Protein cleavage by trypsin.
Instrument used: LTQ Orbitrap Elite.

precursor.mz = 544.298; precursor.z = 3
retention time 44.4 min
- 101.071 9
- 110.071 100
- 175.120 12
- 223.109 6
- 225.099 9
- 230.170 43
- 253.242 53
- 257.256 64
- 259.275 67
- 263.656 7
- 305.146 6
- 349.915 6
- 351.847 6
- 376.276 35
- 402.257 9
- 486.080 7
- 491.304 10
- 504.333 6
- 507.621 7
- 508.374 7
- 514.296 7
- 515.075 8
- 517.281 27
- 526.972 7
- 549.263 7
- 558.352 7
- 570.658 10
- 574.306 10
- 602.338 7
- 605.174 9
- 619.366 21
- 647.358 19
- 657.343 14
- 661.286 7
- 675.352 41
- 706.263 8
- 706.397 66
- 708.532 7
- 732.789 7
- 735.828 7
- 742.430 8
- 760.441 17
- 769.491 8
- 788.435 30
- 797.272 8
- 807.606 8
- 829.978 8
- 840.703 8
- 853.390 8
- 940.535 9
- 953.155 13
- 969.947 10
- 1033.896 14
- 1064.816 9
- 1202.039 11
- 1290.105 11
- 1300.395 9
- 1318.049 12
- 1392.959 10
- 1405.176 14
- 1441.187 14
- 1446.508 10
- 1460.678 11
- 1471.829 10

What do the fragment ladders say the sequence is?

Taking the precursor at m/z 544.298 with its charge of 3+, we get a neutral mass of 1629.872 Da.

Reading from the C-terminal end, the y series starts at water plus a proton (19.018):
y1 376.276: +357.258 = K(+229.16)
y2 491.304: +115.028 = D
y3 619.366: +128.062 = Q
y4 706.397: +87.031 = S
Whole peptide (MH+) minus the last y ion: 924.48 = residues not identified by this step

The b series goes from the N-terminus, and its starting value is a proton (1.007):
b2 402.257: +401.250 = a gap consistent with A + T, after taking off the terminal +229.16
b3 517.281: +115.024 = possibly D
b4 574.306: +57.025 = G
b5 675.352: +101.046 = T
b6 788.435: +113.083 = L/I

Given the precursor mass, the b ion at 788.435 and the y ion at 706.397 break bonds that are 137.05 apart: H

From these steps alone: [401.250][115.024]GTLHSQDK(+229.16). L stands for leucine or isoleucine, which have the same mass.

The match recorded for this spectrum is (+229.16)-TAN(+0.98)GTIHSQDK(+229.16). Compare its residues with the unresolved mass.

401.250 Da is (+229.16)-TA, whose residues add up to 401.248.
115.024 Da is N(+0.98), whose residues add up to 115.027.
Calculated mass 1629.873 Da; observed 1629.872 Da.

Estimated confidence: almost certain, 99%
Peak identities: y(1) +K(+229.16) 376.28 | y(2) +D 491.30 | y(3) +Q 619.37 | y(4) +S 706.40 | b(2) +(+229.16)-TA 402.26 | b(3) +N(+0.98) 517.28 | b(4) +G 574.31 | b(5) +T 675.35 | b(6) +I 788.44 | y(3)-NH3 602.34 | b(5)-H2O 657.34 | a(5) 647.36 | a(6) 760.44 | imm. Q 101.07 | imm. H 110.07 | cleaved tag 230.17